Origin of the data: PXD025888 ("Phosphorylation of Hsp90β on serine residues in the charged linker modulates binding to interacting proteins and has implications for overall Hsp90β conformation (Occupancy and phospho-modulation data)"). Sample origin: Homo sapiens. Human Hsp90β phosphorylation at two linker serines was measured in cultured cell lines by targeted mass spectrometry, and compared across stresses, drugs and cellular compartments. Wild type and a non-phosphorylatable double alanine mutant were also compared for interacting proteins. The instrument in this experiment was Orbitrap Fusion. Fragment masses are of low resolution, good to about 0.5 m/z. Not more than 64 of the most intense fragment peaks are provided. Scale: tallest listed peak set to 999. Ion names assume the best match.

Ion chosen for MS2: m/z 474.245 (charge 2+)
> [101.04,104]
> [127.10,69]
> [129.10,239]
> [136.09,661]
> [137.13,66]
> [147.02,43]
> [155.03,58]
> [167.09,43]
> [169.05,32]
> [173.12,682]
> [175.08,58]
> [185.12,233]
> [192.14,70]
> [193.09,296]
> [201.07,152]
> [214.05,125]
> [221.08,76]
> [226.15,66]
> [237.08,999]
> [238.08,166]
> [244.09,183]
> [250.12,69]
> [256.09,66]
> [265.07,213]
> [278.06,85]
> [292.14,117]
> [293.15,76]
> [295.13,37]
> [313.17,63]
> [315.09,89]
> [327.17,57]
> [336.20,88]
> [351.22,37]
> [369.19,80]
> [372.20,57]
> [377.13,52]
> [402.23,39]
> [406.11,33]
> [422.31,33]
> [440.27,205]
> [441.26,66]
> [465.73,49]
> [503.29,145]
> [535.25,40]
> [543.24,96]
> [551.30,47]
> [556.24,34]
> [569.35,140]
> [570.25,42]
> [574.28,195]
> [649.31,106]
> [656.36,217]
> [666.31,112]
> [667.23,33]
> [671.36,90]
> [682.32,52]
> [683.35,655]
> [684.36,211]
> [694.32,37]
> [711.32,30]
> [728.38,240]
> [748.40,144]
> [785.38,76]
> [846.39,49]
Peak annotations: 185.12 y1 +R(+10); 256.09 y2 +A; 369.19 y3 +L; 440.27 y4 +A; 569.35 y5 +E; 683.35 y6 +N; 846.39 y7 +Y; 265.07 b2 +TY; 167.09 y1-H2O; 422.31 y4-H2O; 666.31 y6-NH3; 237.08 a2; 136.09 imm Y; 441.26 y4 13C; 570.25 y5 13C; 667.23 y6-NH3 13C; 684.36 y6 13C
Possible identities:
1) TYNEALAR(+10) - almost certain
Modified residues: a heavy SILAC label on R8
Molecular formula: C34[13C]6H64N8[15N]4O14
Theoretical neutral mass: 946.4748 Da
Intensity explained: 44%
Bonds covered: 7 of 7
Protein match: Protein unc-13 homolog D (UNC13D, Q70J99)
Species: Homo sapiens
Neutral mass: 946.475 Da